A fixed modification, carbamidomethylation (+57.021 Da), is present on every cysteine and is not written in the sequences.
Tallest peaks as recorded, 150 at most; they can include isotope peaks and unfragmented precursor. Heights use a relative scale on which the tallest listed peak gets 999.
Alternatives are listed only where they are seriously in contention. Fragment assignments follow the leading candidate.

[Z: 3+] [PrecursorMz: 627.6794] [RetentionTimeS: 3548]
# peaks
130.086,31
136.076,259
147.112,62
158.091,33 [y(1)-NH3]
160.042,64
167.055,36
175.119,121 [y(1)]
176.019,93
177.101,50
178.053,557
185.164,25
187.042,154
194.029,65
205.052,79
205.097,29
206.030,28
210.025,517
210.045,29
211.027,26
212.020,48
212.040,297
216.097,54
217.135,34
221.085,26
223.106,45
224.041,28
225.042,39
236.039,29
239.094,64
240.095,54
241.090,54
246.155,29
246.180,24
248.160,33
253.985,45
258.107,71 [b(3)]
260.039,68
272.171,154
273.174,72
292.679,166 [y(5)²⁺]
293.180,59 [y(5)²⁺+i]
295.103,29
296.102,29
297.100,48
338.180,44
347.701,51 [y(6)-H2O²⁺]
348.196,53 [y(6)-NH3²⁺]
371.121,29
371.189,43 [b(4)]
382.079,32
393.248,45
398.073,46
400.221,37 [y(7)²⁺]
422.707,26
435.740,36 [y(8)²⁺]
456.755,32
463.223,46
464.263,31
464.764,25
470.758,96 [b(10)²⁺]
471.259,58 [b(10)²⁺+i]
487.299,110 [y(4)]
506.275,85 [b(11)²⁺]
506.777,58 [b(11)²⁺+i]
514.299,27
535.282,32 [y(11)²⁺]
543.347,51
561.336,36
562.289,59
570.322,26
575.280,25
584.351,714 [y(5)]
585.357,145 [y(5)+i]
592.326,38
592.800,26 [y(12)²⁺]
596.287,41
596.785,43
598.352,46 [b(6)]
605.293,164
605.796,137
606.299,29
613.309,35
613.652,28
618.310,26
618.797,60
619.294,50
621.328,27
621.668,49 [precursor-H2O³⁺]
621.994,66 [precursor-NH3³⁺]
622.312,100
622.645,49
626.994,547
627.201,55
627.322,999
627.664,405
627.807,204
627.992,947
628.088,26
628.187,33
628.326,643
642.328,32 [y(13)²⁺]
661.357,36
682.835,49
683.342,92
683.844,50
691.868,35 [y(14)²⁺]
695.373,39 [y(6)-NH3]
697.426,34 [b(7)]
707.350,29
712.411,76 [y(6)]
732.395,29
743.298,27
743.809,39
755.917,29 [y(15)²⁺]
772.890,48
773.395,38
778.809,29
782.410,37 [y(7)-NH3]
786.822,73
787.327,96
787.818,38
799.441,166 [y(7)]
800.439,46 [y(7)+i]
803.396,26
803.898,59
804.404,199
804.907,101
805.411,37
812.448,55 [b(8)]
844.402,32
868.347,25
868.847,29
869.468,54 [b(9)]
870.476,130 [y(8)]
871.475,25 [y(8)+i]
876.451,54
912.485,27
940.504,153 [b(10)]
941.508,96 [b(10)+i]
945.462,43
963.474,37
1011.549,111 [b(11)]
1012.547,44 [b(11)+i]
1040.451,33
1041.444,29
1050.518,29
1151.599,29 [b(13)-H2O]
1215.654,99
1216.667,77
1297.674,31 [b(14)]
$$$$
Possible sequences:
1) AGELKVVN[+0.9840]GAAASQPPSKR [0.99]
Monoisotopic mass: 1880.0116 Da; Share of listed intensity explained: 25%; Backbone bonds with an ion: 14 of 18; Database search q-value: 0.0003

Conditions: The study's record names Homo sapiens and Mus musculus. Digest: trypsin. Data acquired on Q Exactive.